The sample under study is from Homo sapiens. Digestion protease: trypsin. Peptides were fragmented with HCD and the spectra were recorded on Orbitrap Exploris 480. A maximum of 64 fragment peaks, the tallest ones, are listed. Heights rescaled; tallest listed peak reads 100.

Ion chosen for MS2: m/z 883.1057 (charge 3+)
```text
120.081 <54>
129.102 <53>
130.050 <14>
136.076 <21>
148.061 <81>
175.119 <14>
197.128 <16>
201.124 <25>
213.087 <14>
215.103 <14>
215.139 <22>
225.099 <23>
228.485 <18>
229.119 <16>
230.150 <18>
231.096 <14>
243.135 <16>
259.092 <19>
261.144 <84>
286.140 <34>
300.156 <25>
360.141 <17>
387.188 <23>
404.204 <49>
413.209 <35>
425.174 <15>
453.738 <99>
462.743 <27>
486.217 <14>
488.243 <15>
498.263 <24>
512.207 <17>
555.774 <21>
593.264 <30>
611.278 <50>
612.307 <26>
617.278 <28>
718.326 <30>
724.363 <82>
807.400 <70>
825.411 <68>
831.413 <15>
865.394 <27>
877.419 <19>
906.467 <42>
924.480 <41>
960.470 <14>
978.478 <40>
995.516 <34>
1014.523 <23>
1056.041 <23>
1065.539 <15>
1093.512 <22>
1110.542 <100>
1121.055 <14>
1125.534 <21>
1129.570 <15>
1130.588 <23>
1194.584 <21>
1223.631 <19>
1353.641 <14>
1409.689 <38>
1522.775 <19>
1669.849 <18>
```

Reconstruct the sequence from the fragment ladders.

Precursor m/z 883.1057, charge 3+, neutral mass 2646.295 Da.

From a start of water plus a proton (19.018), the y ions read from the C-terminal end:
y1 148.061: +129.043 = E
y2 261.144: +113.083 = L/I
y 877.419: +616.275 = residues not identified by this step
y 1125.534: +248.115 = perhaps F + T (order unknown)
y 1353.641: +228.107 = perhaps D + L/I, or E + V, or M + P (order unknown)
How far from the last y ion to MH+? 1293.66 = residues not identified by this step

b series (read from the N-terminus; start 1.007, a proton):
b2 225.099: +224.092 = perhaps H + S (order unknown)
b4 425.174: +200.075 = perhaps A + E, or C + P (order unknown)
b5 512.207: +87.033 = S
b6 611.278: +99.071 = V
b7 724.363: +113.085 = L/I
b8 825.411: +101.048 = T
b9 924.480: +99.069 = V
b10 995.516: +71.036 = A
b11 1110.542: +115.026 = D
b12 1223.631: +113.089 = L/I
b14 1409.689: +186.058 = perhaps A + D, or E + G (order unknown)
b15 1522.775: +113.086 = L/I
b16 1669.849: +147.074 = F

From b 1223.631, y 1353.641 and the neutral mass: 71.04 = A
From b 1409.689, y 1353.641 and the neutral mass: 115.02 = D
From b 1669.849, y 877.419 and the neutral mass: 101.04 = T

That gives (224.092 Da)(200.075 Da)SVLTVADLADLFT(616.275 Da)LE; these steps do not settle the rest. Leu and Ile weigh the same, so both are written L.

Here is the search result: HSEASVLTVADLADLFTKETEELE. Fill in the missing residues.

224.092: HS, 224.091 by calculation
200.075: EA, 200.080 by calculation
616.275: KETEE, 616.270 by calculation
The whole peptide comes to 2646.291 Da, against 2646.295 measured.

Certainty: confident, 99%
Fragment matches:
b11	1110.542
b9-H2O++	453.738
y2	261.144
b7	724.363
y1	148.061
b8-H2O	807.400
b8	825.411
Imm-F	120.081
b6	611.278
b8-H2O++	404.204
b9-H2O	906.467
b9	924.480
b14	1409.689
b8++	413.209
int. VAD	286.140
b10	995.516
b6-H2O	593.264
b9++	462.743
int. ADL	300.156
int. TV	201.124
b10++	498.263
b19++	1014.523
b20-H2O++	1056.041
int. EASV	387.188
b2	225.099
int. LT	215.139
y9	1125.534
b11++	555.774
int. EE	259.092
b12	1223.631
b15	1522.775
y7	877.419
b16	1669.849
int. TK	230.150
int. ETE	360.141
b5	512.207
int. DL	229.119
int. LT-H2O	197.128
y2-H2O	243.135
b4	425.174
b21++	1129.570
int. ET	231.096
y1-H2O	130.050
int. ET-H2O	213.087
b21-NH3++	1121.055
y11	1353.641